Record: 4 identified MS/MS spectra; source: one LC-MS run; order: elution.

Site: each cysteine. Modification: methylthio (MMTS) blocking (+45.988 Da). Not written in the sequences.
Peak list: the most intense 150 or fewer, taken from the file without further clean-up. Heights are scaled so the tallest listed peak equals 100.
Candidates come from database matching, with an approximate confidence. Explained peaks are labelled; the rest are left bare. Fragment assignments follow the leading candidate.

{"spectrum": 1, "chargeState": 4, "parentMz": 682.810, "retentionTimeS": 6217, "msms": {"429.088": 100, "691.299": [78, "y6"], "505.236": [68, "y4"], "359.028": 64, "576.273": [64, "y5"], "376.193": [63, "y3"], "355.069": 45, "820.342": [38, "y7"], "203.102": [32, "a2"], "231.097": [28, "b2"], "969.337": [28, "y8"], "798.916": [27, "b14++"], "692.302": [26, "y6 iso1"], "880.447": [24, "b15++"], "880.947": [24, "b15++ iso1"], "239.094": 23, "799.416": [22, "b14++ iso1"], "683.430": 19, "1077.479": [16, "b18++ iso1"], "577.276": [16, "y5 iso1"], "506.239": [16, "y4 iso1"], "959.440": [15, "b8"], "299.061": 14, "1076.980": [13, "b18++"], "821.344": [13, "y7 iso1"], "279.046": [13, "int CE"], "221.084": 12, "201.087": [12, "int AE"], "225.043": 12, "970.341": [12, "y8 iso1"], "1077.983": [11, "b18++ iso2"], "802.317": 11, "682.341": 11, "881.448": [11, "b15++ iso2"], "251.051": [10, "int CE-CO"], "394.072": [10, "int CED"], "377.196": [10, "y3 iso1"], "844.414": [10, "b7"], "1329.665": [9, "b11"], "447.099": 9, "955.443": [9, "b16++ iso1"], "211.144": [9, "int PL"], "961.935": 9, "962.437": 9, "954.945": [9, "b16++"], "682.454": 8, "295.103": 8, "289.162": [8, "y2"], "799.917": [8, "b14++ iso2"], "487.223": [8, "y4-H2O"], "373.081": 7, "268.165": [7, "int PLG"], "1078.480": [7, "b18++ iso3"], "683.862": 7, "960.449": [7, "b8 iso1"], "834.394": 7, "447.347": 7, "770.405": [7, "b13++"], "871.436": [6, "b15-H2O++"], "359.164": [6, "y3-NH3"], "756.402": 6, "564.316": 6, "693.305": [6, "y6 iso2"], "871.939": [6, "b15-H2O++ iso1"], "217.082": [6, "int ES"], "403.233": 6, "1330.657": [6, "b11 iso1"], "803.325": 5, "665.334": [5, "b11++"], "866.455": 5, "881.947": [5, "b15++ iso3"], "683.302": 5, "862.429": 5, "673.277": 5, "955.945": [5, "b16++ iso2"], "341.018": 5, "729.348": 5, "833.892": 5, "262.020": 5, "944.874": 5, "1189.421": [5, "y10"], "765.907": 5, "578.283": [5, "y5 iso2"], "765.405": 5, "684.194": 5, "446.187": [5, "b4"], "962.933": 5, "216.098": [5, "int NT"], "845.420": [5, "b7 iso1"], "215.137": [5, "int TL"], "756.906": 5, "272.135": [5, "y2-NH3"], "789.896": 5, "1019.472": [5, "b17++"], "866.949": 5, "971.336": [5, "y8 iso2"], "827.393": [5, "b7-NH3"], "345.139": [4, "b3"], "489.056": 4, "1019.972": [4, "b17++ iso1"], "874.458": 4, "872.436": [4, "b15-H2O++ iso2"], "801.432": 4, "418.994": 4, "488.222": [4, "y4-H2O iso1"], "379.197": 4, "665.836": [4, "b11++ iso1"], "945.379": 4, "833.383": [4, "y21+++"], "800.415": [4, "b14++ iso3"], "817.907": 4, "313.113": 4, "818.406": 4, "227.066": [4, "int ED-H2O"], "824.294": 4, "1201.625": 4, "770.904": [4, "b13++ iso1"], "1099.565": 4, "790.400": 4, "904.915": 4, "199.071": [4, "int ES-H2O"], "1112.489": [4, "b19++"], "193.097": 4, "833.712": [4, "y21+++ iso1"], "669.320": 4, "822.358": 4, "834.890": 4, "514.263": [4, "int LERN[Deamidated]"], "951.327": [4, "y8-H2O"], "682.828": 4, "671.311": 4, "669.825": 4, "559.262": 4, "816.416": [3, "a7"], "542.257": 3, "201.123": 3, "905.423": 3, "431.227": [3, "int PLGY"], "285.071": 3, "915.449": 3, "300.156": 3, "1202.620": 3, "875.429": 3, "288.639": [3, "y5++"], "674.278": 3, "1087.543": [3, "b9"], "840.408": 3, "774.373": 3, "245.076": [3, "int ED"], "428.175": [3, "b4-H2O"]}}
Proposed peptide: TENTLERN[Deamidated]KIEPLGYCEDAESNR [near certain]
Measured neutral mass: 2727.211 Da

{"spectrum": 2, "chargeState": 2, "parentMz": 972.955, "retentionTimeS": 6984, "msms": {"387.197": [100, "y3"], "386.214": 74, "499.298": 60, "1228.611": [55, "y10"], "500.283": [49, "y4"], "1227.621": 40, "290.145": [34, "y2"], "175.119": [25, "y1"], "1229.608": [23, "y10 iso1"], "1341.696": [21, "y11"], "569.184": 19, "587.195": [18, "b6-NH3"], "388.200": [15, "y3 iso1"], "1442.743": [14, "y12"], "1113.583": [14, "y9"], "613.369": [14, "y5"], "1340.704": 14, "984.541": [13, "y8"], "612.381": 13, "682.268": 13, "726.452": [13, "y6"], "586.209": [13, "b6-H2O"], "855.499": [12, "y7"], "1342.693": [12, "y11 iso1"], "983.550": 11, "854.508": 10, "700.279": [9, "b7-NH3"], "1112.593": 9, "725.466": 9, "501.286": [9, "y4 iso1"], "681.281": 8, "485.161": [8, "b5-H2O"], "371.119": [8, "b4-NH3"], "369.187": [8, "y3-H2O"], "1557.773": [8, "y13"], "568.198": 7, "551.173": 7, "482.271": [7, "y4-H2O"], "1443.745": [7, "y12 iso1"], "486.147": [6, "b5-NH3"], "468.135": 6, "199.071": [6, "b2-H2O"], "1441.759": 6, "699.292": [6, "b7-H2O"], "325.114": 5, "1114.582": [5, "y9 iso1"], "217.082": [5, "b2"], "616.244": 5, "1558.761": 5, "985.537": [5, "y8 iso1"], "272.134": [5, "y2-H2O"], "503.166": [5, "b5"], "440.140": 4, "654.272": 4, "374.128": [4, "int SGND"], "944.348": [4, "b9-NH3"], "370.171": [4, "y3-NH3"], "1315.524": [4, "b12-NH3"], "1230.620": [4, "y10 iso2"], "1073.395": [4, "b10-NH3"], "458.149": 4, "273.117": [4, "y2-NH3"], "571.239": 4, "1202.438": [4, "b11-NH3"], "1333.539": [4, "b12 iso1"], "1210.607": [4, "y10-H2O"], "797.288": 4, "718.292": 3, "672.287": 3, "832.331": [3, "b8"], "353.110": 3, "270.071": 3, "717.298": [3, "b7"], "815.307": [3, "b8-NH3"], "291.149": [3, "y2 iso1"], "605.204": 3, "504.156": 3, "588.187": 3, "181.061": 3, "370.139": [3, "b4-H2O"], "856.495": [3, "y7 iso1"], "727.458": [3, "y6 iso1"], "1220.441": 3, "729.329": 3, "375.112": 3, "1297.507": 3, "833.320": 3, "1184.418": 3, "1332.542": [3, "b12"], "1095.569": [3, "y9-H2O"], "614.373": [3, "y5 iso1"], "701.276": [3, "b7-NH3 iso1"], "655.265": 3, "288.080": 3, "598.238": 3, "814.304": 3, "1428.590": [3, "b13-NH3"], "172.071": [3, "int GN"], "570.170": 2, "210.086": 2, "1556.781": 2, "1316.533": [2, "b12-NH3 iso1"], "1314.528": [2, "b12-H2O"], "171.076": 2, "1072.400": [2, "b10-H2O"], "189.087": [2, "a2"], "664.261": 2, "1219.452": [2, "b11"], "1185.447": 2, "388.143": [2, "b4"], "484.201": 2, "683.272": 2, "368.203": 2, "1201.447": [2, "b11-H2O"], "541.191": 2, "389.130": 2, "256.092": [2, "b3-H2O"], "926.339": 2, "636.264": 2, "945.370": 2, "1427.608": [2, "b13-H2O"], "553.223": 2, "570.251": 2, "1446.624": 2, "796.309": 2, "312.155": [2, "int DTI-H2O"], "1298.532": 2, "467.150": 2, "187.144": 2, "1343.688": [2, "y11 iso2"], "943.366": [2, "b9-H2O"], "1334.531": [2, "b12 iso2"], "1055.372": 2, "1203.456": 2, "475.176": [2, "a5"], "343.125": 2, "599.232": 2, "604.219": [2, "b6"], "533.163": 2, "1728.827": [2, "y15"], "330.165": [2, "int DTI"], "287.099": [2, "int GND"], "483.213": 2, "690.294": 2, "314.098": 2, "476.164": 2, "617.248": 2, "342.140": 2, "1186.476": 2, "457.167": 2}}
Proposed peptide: ESGNDTIDEEELILPN[Deamidated]R [very likely]
Measured neutral mass: 1943.895 Da

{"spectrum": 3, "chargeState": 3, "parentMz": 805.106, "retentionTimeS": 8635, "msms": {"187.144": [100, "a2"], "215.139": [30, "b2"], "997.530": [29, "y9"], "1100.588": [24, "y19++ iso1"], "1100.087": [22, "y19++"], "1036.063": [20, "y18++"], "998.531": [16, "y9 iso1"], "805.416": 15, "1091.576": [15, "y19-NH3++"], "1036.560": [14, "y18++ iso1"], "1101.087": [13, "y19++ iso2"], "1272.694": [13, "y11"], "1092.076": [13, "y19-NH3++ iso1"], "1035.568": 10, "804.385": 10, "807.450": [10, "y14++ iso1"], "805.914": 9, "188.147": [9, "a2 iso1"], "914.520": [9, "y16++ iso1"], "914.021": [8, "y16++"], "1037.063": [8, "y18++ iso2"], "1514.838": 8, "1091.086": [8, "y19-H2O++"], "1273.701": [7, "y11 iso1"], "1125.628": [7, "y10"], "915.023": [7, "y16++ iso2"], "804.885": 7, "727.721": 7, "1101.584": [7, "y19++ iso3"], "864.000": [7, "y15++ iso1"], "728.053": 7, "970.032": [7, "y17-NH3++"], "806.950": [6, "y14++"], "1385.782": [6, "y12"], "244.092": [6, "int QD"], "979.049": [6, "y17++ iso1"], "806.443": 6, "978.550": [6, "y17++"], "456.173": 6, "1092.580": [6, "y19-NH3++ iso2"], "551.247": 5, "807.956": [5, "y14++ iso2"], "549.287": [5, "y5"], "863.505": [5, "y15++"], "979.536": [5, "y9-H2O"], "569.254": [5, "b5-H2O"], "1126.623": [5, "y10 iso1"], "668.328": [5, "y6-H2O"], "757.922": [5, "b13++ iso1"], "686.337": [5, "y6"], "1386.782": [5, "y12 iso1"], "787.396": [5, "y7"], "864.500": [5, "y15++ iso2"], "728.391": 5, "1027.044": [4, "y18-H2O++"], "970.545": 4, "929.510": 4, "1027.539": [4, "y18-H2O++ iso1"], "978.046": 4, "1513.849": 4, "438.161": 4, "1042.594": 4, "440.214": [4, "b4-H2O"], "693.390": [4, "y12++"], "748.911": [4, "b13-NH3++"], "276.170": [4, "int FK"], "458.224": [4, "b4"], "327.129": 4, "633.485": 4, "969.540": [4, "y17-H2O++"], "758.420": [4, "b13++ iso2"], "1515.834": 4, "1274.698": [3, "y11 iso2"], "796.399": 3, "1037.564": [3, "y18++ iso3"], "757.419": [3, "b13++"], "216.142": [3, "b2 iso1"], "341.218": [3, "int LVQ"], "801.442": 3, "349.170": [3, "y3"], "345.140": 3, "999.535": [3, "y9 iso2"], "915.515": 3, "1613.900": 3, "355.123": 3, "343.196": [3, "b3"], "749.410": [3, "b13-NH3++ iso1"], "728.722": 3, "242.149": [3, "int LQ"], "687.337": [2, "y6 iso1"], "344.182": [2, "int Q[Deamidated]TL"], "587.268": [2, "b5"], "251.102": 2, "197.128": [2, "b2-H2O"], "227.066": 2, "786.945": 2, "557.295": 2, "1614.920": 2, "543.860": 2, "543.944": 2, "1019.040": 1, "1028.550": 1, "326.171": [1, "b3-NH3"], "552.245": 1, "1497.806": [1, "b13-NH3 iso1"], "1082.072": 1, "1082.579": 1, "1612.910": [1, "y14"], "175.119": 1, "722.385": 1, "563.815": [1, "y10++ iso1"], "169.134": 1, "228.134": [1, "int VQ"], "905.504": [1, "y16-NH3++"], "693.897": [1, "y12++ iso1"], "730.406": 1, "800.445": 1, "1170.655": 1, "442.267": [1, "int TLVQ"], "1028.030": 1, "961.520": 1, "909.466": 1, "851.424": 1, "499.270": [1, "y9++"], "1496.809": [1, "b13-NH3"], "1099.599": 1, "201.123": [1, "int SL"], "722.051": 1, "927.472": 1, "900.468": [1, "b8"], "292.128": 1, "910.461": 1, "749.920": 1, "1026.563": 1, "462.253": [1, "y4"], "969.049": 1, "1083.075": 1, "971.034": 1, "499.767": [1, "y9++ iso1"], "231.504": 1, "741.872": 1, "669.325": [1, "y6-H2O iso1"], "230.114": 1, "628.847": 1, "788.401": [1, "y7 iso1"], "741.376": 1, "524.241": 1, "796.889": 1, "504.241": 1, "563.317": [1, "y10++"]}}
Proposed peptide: TLQDQ[Deamidated]TLVQIFKPLTHSLSDK [very likely]
Measured neutral mass: 2412.296 Da

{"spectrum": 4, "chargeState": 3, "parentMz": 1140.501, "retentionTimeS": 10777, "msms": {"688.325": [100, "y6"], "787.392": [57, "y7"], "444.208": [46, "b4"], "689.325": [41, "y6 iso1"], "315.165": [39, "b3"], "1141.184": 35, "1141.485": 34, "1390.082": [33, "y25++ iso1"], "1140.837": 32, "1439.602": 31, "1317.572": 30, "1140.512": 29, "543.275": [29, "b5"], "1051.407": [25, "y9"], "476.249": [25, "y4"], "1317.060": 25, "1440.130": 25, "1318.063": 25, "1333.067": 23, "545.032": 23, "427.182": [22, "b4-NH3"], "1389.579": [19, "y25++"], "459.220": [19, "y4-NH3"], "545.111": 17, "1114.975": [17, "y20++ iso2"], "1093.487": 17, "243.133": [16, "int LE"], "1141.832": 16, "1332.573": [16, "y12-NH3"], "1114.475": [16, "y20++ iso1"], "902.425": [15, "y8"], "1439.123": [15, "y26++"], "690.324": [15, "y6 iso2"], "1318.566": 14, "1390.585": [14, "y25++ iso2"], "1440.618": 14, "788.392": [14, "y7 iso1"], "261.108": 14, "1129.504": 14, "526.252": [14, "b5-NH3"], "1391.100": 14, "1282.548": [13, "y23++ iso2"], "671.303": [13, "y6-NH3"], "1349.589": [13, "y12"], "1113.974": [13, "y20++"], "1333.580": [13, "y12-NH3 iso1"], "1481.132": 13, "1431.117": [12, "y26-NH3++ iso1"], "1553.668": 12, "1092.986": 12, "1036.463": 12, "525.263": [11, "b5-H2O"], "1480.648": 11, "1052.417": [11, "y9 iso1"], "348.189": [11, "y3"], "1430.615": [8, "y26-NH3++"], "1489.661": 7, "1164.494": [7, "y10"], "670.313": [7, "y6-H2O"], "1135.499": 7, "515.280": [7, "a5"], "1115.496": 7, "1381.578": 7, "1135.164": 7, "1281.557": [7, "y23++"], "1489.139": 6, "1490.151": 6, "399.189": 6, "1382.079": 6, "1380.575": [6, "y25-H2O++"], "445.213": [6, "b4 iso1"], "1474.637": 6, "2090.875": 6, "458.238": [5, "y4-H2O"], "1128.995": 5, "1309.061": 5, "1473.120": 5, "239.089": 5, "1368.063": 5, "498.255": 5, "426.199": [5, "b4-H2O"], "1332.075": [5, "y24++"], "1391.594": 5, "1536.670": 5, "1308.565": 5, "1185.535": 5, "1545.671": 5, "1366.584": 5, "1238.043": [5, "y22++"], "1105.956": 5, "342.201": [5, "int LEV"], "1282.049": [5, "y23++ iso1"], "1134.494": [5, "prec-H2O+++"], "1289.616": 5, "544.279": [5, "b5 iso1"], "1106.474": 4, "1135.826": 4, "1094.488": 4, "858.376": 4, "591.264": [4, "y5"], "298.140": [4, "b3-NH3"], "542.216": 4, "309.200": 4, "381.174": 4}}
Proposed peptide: SNLEVVDTSTFGPESNILENAICDVPDQNSK + a calcium ion in place of two protons (+37.947 Da) (site open) [very likely]
Measured neutral mass: 3418.481 Da

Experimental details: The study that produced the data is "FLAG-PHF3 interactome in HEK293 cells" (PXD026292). Material from Homo sapiens was analysed. The sample: strain: HEK293T; material: cells (anti-FLAG immunoprecipitate); time: 48 h after transfection. Digestion of the proteins employed trypsin. Precursors were fragmented using HCD; instrument: Q Exactive.